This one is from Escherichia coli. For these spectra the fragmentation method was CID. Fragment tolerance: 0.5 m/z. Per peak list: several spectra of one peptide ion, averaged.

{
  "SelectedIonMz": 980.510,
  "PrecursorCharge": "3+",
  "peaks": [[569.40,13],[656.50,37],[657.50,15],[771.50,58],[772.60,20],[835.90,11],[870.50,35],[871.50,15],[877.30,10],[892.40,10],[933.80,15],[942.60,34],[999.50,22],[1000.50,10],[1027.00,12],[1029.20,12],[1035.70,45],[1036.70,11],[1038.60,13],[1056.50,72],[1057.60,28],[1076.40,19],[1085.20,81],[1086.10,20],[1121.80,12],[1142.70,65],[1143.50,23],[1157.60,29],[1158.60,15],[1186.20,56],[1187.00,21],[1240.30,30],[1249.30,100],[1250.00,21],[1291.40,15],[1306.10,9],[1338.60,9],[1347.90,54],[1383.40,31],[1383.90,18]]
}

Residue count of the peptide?
Its length is 27 residues.

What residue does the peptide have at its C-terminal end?
Arginine (R)

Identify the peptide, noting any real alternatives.
LSELPSAWSVAHYVELTGEVDSPLLAR
Match probability: 0.99

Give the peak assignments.
1249.30 -> y23++; 1085.20 -> b20++; 1056.50 -> y10; 1142.70 -> b21++; 771.50 -> y7; 1186.20 -> b22++; 1347.90 -> b25++; 1035.70 -> b19++; 656.50 -> y6; 870.50 -> y8; 942.60 -> b17++; 1383.40 -> b26++; 1157.60 -> y11; 1057.60 -> y10 isotope; 999.50 -> y9; 772.60 -> y7 isotope; 1158.60 -> y11 isotope; 1291.40 -> b24++; 657.50 -> y6 isotope; 871.50 -> y8 isotope; 569.40 -> y5; 1038.60 -> y10-H2O; 1121.80 -> y20++; 835.90 -> b15++; 892.40 -> b16++; 1000.50 -> y9 isotope; 1306.10 -> y24++

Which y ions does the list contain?
y5, y6, y7, y8, y9, y10, y11, y20, y23 and y24.

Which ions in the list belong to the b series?
b15, b16, b17, b19, b20, b21, b22, b24, b25 and b26.